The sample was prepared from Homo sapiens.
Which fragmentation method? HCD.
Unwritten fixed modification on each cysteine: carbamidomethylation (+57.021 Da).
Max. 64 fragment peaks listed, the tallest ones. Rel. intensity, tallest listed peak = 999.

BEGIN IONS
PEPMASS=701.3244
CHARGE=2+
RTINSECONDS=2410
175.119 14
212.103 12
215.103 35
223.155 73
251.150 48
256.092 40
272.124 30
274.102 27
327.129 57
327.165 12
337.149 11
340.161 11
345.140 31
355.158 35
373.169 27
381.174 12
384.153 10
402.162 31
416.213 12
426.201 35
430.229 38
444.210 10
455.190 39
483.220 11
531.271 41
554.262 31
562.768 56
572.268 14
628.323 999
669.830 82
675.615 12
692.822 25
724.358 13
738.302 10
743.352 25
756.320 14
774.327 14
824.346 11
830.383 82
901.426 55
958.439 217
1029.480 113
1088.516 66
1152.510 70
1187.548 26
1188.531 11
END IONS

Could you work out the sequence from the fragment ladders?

The precursor's neutral mass is 1400.634 Da, given m/z 701.3244 and charge 2+.

Here is the y series, read from the C-terminus and starting from water plus a proton (19.018):
y1 175.119: +156.101 = R
y(n) 531.271: +356.152 = a stretch of undetermined residues
y(n) 628.323: +97.052 = P
y(n) 743.352: +115.029 = D
y(n) 830.383: +87.031 = S
y(n) 901.426: +71.043 = A
y(n) 958.439: +57.013 = G
y(n) 1029.480: +71.041 = A
y(n) 1187.548: +158.068 = tentatively A + S, or G + T, order unknown
Whole peptide (MH+) minus the last y ion: 214.09 = tentatively D + V, order unknown

In the b series, reading runs from the N-terminus and begins at a proton (1.007):
b2 215.103: +214.096 = tentatively D + V, order unknown
b3 272.124: +57.021 = G
b4 373.169: +101.045 = T
b5 444.210: +71.041 = A
b(n) 572.268: +128.058 = tentatively Q, or A + G, order unknown
b(n) 774.327: +202.059 = tentatively A + M, or D + S, order unknown

So far the sequence reads <gap 214.096>GTAGASDP<gap 356.152>R, with masses in place of the unread parts.

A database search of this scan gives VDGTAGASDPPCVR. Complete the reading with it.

214.096 = VD (calculated 214.095)
356.152 = PC(cam)V (calculated 356.152)
Its calculated mass is 1400.635 Da, and the precursor gives 1400.634.

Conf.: 99%
Marked peaks:
y_1	175.12
b_2	215.10
internal-DGT-H2O	256.09
b_3	272.12
internal-DGT	274.10
internal-DGTA	345.14
b_4-H2O	355.16
b_4	373.17
a_5	416.21
b_5-H2O	426.20
b_5	444.21
b_6-H2O	483.22
y_4	531.27
b_7-H2O	554.26
b_7	572.27
y_5	628.32
y_6	743.35
b_9-H2O	756.32
b_9	774.33
y_7	830.38
y_8	901.43
y_9	958.44
y_10	1029.48
y_12	1187.55